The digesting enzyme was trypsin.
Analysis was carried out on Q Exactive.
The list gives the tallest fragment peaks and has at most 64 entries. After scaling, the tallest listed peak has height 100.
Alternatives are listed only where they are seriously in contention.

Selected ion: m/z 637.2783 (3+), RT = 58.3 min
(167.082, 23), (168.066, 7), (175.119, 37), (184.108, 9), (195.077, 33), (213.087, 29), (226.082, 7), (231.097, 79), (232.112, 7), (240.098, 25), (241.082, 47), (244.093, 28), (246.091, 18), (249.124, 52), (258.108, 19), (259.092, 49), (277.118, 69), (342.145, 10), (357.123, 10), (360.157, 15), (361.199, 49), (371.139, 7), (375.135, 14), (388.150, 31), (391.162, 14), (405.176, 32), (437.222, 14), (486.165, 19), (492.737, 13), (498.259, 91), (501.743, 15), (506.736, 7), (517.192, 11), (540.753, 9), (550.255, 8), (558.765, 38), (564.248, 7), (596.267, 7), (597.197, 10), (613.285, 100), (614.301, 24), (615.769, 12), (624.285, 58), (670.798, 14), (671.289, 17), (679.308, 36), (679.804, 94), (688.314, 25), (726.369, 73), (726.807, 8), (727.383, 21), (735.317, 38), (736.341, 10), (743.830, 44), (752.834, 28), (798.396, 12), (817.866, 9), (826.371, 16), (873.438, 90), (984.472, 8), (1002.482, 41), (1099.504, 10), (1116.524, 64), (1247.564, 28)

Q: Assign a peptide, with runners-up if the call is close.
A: {"EEFEQMNEFIDHWR": "99%"}

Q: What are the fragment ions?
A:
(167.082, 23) [none], (168.066, 7) [none], (175.119, 37) [y1], (184.108, 9) [none], (195.077, 33) [none], (213.087, 29) [none], (226.082, 7) [internal NE-H2O], (231.097, 79) [a2], (232.112, 7) [none], (240.098, 25) [internal EQ-H2O], (241.082, 47) [b2-H2O], (244.093, 28) [internal NE], (246.091, 18) [internal MN], (249.124, 52) [internal EF-CO], (258.108, 19) [internal EQ], (259.092, 49) [b2], (277.118, 69) [internal EF], (342.145, 10) [none], (357.123, 10) [internal MNE-H2O], (360.157, 15) [none], (361.199, 49) [y2], (371.139, 7) [none], (375.135, 14) [internal MNE], (388.150, 31) [b3-H2O], (391.162, 14) [internal NEF], (405.176, 32) [internal FEQ], (437.222, 14) [y6^2], (486.165, 19) [none], (492.737, 13) [y7-H2O^2], (498.259, 91) [y3], (501.743, 15) [y7^2], (506.736, 7) [none], (517.192, 11) [b4-H2O], (540.753, 9) [none], (550.255, 8) [y8-NH3^2], (558.765, 38) [y8^2], (564.248, 7) [none], (596.267, 7) [none], (597.197, 10) [none], (613.285, 100) [y4], (614.301, 24) [none], (615.769, 12) [y9-NH3^2], (624.285, 58) [y9^2], (670.798, 14) [none], (671.289, 17) [none], (679.308, 36) [y10-H2O^2], (679.804, 94) [y10-NH3^2], (688.314, 25) [y10^2], (726.369, 73) [y5], (726.807, 8) [none], (727.383, 21) [y5 13C], (735.317, 38) [none], (736.341, 10) [none], (743.830, 44) [y11-H2O^2], (752.834, 28) [y11^2], (798.396, 12) [none], (817.866, 9) [none], (826.371, 16) [y12^2], (873.438, 90) [y6], (984.472, 8) [y7-H2O], (1002.482, 41) [y7], (1099.504, 10) [y8-NH3], (1116.524, 64) [y8], (1247.564, 28) [y9]

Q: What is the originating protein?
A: Ribonucleoside-diphosphate reductase (nrdA, A0A6L9JM42), residues 126 to 139.

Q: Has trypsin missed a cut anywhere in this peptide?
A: There are none.